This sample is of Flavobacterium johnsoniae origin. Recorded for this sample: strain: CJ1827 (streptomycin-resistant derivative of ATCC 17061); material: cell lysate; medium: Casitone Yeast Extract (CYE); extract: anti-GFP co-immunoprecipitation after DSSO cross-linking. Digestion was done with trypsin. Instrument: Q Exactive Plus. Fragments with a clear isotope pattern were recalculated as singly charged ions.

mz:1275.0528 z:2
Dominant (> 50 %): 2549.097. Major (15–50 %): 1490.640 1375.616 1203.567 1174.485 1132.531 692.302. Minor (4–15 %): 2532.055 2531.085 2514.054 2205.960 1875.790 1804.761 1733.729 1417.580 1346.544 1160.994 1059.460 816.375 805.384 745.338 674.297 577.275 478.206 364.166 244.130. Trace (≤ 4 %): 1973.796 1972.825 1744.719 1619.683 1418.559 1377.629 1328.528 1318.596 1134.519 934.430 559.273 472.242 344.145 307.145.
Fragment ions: 307.145 -> y(2)+ +C(cam)K, 364.166 -> y(3)+ +G, 478.206 -> y(4)+ +N, 577.275 -> y(5)+ +V, 692.302 -> y(6)+ +D, 805.384 -> y(7)+ +I, 934.430 -> y(8)+ +E, 1132.531 -> y(10)+ +PT, 1203.567 -> y(11)+ +A, 1318.596 -> y(12)+ +D, 1375.616 -> y(13)+ +G, 1490.640 -> y(14)+ +N(deam), 1619.683 -> y(15)+ +E, 1733.729 -> y(16)+ +N, 1804.761 -> y(17)+ +A, 1875.790 -> y(18)+ +A, 2205.960 -> y(21)+ +KSD, 1160.994 -> y(22)++ +D, 344.145 -> b(3)+ +VED, 472.242 -> b(4)+ +K, 559.273 -> b(5)+ +S, 674.297 -> b(6)+ +D, 745.338 -> b(7)+ +A, 816.375 -> b(8)+ +A, 1059.460 -> b(10)+ +NE, 1174.485 -> b(11)+ +N(deam), 1346.544 -> b(13)+ +GD, 1417.580 -> b(14)+ +A, 1744.719 -> b(17)+ +PTE, 1972.825 -> b(19)+ +ID, 1973.796 -> y(19)-NH3+, 1328.528 -> b(13)-H2O+, 2549.097 -> prec+, 244.130 -> internal DK
Candidate peptides:
  VEDKSDAANEN(deam)GDAPTEIDVNGC(cam)K | firm, 99%
Molecular formula: C101H161N29O46S; Monoisotopic mass: 2548.0871 Da; Precursor mass error: +1.5 ppm; Protein: Conserved repeat domain protein (Fjoh_3952, A5FCV7); Position in protein: 3069-3092; Measured neutral mass: 2548.091 Da